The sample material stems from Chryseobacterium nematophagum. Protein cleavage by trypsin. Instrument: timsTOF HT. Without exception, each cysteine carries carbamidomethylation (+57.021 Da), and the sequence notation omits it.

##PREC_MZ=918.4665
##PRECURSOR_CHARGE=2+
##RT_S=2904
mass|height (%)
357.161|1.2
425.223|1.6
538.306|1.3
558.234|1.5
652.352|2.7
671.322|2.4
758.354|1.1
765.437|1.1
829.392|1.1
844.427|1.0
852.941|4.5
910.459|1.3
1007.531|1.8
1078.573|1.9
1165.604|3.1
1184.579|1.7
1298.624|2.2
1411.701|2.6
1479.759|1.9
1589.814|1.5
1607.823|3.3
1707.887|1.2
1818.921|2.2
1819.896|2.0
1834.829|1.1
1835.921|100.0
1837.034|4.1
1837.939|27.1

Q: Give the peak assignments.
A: 425.223 [y3 +FMK]; 538.306 [y4 +L]; 652.352 [y5 +N]; 765.437 [y6 +I]; 1007.531 [y8 +NQ]; 1078.573 [y9 +A]; 1165.604 [y10 +S]; 1479.759 [y14]; 1607.823 [y15 +Q]; 852.941 [y16++ +P]; 357.161 [b3 +MPQ]; 558.234 [b6 +GGS]; 671.322 [b7 +L]; 758.354 [b8 +S]; 829.392 [b9 +A]; 1184.579 [b12 +NQI]; 1298.624 [b13 +N]; 1411.701 [b14 +L]; 1589.814 [y15-H2O]; 844.427 [y16-NH3++]; 1835.921 [precursor]

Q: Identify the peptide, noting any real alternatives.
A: MPQGGSLSANQINLFMK
Est. probability: 99%
Close rivals: n/a

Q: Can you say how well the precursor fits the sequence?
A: Computed m/z 918.4608, giving +6.2 ppm error.

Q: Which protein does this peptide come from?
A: Cytochrome c domain-containing protein (D1632_17150, A0A3M7L613), residues 104 to 120.

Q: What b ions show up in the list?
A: b3, b6, b7, b8, b9, b12, b13 and b14.

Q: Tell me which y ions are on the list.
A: y3, y4, y5, y6, y8, y9, y10, y14, y15 and y16.